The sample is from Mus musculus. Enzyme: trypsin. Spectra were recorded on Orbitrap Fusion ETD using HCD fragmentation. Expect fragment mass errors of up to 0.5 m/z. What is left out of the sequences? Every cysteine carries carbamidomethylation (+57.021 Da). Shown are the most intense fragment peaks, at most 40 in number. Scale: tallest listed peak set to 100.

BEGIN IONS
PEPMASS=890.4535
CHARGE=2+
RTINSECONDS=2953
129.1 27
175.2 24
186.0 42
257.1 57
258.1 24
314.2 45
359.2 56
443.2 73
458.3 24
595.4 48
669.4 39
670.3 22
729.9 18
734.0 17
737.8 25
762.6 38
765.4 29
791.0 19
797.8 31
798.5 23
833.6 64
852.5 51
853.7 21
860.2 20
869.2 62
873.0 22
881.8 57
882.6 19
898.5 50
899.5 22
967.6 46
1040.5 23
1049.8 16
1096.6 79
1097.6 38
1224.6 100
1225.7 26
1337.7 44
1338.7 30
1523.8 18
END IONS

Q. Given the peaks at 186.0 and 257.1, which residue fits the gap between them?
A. Gap of 71.1 observed, consistent with residue mass 71.0 for alanine (A).

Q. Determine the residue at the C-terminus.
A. R, that is, arginine.

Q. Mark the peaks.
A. 1224.6 (y11) | 1096.6 (y10) | 443.2 (b5) | 833.6 (y16²⁺) | 881.8 (precursor-H2O²⁺) | 257.1 (b3) | 359.2 (y3) | 852.5 (y8) | 595.4 (y5) | 967.6 (y9) | 314.2 (b4) | 1337.7 (y12) | 186.0 (b2) | 669.4 (y12²⁺) | 762.6 (y14²⁺) | 1097.6 (y10 M+1) | 797.8 (y15²⁺) | 1338.7 (y12 M+1) | 765.4 (y7) | 1225.7 (y11 M+1) | 458.3 (y4) | 175.2 (y1) | 853.7 (y8 M+1) | 1523.8 (y14) | 734.0 (y13²⁺)

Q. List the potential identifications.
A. [+43.0058]-AAAGELQEDSGLHVLAR, 0.90

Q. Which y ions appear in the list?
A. y1, y3, y4, y5, y7, y8, y9, y10, y11, y12, y13, y14, y15 and y16.

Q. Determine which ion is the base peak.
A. The identity of the m/z 1224.6 peak is y11: the last 11 residues (QEDSGLHVLAR), charge 1+.

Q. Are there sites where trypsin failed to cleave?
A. No, none.